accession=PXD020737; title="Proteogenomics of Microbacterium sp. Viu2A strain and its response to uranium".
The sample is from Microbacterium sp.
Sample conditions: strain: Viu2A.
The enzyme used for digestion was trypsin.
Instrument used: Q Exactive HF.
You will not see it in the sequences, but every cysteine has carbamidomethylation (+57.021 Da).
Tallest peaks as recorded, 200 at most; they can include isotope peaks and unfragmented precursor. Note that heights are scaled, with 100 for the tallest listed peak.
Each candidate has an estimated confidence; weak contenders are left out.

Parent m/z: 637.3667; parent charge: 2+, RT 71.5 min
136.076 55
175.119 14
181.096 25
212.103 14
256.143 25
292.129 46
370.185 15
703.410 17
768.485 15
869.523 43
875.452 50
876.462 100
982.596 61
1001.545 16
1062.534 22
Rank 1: YQLTAAQPLLR (0.90)
Modified residues: none
Chemical formula: C58H96N16O16
Mass error: -0.1 ppm
Backbone bonds with an ion: 3 of 10
Order taken from the database: Y1-Q2, T4-L10
Labelled peaks: 136.076 (immonium Y), 175.119 (y1), 292.129 (b2), 869.523 (y8), 982.596 (y9)